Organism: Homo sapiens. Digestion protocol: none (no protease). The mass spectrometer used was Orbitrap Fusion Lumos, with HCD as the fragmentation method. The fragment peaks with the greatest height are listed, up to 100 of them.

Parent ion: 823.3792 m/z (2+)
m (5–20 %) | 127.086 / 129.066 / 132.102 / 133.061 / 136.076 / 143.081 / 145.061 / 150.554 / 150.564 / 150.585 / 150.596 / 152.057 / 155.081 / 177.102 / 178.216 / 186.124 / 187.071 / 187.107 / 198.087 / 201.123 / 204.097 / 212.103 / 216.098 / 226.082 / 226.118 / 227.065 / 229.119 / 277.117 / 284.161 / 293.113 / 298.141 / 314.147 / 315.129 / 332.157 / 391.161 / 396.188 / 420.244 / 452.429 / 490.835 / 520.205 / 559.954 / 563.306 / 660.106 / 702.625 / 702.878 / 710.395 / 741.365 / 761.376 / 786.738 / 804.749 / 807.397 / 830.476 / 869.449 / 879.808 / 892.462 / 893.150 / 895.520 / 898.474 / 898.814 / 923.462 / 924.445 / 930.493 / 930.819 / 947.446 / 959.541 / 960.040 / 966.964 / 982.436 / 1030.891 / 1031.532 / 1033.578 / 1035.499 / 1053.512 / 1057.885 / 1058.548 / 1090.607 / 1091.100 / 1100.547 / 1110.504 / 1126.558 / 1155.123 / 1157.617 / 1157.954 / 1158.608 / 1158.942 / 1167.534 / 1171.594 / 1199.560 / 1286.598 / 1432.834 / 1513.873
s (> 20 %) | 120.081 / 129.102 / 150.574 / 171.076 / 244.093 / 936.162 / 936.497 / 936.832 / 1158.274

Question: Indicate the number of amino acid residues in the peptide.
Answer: 14 amino acid residues.

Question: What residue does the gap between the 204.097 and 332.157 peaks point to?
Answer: The spacing comes out at 128.060. That corresponds to glutamine (Q), residue mass 128.059.

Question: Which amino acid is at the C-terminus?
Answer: It is alanine (A).

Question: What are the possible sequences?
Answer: DQFEKLGEYGFQNA
Confidence in the match: 0.99
Not ruled out: n/a

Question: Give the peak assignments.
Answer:
m/z 244.093: b2
m/z 120.081: F immonium
m/z 136.076: Y immonium
m/z 1167.534: b10
m/z 204.097: y2
m/z 226.082: b2-H2O
m/z 391.161: b3
m/z 947.446: b8
m/z 216.098: a2
m/z 314.147: y3-H2O
m/z 227.065: b2-NH3
m/z 761.376: b6
m/z 332.157: y3
m/z 187.071: y2-NH3
m/z 1110.504: b9
m/z 520.205: b4
m/z 1126.558: y10
m/z 315.129: y3-NH3

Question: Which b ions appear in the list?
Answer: b2, b3, b4, b6, b8, b9 and b10.

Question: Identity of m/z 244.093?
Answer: The peak at m/z 244.093 comes from b2, that is, the first 2 residues (DQ), charge 1+.

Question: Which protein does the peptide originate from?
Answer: Albumin (ALB, P02769, Bos taurus), residues 416 to 429.